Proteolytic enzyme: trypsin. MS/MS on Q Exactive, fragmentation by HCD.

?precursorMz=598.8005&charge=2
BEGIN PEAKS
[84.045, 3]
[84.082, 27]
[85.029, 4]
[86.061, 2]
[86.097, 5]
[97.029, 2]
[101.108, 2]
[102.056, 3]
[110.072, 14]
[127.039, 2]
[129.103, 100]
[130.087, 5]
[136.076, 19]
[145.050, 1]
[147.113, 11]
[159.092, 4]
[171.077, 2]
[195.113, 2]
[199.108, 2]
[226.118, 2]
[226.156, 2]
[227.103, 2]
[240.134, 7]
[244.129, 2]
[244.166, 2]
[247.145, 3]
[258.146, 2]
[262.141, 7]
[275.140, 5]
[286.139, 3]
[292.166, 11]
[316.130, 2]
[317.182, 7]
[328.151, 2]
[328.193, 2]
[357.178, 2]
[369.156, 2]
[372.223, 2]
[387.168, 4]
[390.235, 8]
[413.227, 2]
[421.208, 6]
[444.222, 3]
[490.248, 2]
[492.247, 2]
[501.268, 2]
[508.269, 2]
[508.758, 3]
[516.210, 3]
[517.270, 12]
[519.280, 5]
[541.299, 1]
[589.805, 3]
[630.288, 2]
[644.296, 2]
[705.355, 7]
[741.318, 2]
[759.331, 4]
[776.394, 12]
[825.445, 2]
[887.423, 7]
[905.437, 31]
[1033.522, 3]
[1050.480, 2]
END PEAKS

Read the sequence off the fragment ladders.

Precursor: m/z 598.8005; charge: 2+; neutral mass: 1195.586 Da.

With water plus a proton (19.018) as the starting point, the y ladder from the C-terminus reads:
y1 147.113: +128.095 = K
y2 262.141: +115.028 = D
y3 390.235: +128.094 = K
y4 519.280: +129.045 = E
y5 705.355: +186.075 = W
y6 776.394: +71.039 = A
y7 905.437: +129.043 = E
The last y ion falls 291.16 short of MH+, which corresponds to a gap, perhaps K + Y

b ions read from the N-terminal end; the starting point is a proton (1.007):
b2 292.166: +291.159 = a gap, perhaps K + Y
b3 421.208: +129.042 = E
b4 492.247: +71.039 = A

Together the steps give <291.159>EAWEKDK, with each open stretch written as its mass.

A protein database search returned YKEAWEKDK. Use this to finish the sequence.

291.159 = YK (calculated 291.158)
The whole peptide comes to 1195.587 Da, against 1195.586 measured.

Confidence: 0.99
Fragment matches: {"y1": 147.11, "y2": 262.14, "y3": 390.24, "y4": 519.28, "y5": 705.36, "y6": 776.39, "y7": 905.44, "y8++": 517.27, "b2": 292.17, "b3": 421.21, "b4": 492.25, "y1-H2O": 129.10, "y1-NH3": 130.09, "y2-H2O": 244.13, "y3-H2O": 372.22, "y4-H2O": 501.27, "y7-H2O": 887.42, "y7-H2O++": 444.22, "y8-H2O++": 508.27, "y8-NH3++": 508.76, "b2-NH3": 275.14, "internal-KE-H2O": 240.13, "internal-KE": 258.15, "internal-WE": 316.13, "internal-EAW-H2O": 369.16, "internal-EAW": 387.17, "internal-EAWE": 516.21, "Imm-E-H2O": 84.05, "Imm-K-NH3": 84.08, "Imm-K": 101.11, "Imm-E": 102.06, "Imm-Y": 136.08, "Imm-W": 159.09}